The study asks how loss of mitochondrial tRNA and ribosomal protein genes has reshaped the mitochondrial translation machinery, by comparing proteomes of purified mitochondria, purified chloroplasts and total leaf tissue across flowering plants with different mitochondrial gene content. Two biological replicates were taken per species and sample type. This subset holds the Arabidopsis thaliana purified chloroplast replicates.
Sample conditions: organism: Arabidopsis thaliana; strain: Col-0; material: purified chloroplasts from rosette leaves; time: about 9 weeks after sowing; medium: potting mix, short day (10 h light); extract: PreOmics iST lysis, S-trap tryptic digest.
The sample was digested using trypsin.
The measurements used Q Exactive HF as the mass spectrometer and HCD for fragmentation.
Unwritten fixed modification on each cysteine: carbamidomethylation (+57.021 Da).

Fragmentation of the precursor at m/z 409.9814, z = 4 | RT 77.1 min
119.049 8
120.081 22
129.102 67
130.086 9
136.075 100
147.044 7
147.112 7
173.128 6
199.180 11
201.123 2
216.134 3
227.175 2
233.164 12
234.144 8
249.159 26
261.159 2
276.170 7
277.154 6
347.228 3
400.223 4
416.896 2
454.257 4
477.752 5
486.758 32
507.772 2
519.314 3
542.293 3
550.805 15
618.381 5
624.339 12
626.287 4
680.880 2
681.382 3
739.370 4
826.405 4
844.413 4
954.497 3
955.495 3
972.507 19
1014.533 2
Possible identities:
1. YLLFKPDRQELSK (confident)
Mods: none
Monoisotopic mass: 1635.8984 Da
Error: -1.2 ppm
Protein: Protein CURVATURE THYLAKOID 1C, chloroplastic (CURT1C, Q9M812)
Location: 132-144
Measured neutral mass: 1635.896 Da
Order not fixed by the main ion series: Y1-L2, P6-E10
Matched peaks: immonium F 120.081, y1-H2O 129.102, y1-NH3 130.086, immonium Y 136.075, y1 147.112, internal-LS-CO 173.128, internal-LL-CO 199.180, internal-LS 201.123, y2-H2O 216.134, internal-LL 227.175, internal-LF-CO 233.164, y2 234.144, a2 249.159, internal-LF 261.159, internal-FK 276.170, b2 277.154, y3 347.228, y11^3 454.257, y8-H2O^2 477.752, y8^2 486.758, y9-NH3^2 542.293, y9^2 550.805, y10^2 624.339, internal-PDRQE 626.287, y11^2 680.880, y11^2 isotope 681.382, internal-PDRQEL 739.370, y8-H2O 954.497, y8-H2O isotope 955.495, y8 972.507